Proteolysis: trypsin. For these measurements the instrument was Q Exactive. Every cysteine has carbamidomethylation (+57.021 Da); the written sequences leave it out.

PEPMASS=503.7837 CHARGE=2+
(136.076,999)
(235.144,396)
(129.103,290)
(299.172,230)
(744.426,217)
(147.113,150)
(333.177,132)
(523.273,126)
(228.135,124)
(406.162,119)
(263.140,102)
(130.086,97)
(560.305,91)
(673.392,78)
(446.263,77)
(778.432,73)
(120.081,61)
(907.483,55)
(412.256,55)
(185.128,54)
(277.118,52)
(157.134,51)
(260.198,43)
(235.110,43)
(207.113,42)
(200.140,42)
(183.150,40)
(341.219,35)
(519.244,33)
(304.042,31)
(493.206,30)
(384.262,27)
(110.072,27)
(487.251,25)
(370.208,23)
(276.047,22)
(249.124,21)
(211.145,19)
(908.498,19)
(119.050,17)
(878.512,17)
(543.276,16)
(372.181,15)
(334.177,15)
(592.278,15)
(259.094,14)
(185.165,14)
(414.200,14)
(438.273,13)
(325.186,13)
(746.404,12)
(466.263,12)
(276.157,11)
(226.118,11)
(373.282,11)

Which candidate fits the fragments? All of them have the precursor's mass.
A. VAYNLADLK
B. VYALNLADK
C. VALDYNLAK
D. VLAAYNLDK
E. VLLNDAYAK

VYALNLADK, listed as B. Matched b and y ions stand at 6 for A, 9 for B, 2 for C, 2 for D and 2 for E.

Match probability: 99%
Labelled peaks:
- 129.103: y(1)-H2O+
- 130.086: y(1)-NH3+
- 136.076: Y immonium
- 147.113: y(1)+
- 157.134: AL-CO internal
- 185.128: AL internal
- 200.140: LN-CO internal
- 207.113: YA-CO internal
- 228.135: LN internal
- 235.110: YA internal
- 235.144: a(2)+
- 263.140: b(2)+
- 299.172: ALN internal
- 333.177: y(3)+
- 334.177: b(3)+
- 341.219: LNL internal
- 412.256: ALNL internal
- 414.200: NLAD internal
- 446.263: y(4)+
- 543.276: y(5)-NH3+
- 560.305: y(5)+
- 673.392: y(6)+
- 744.426: y(7)+
- 907.483: y(8)+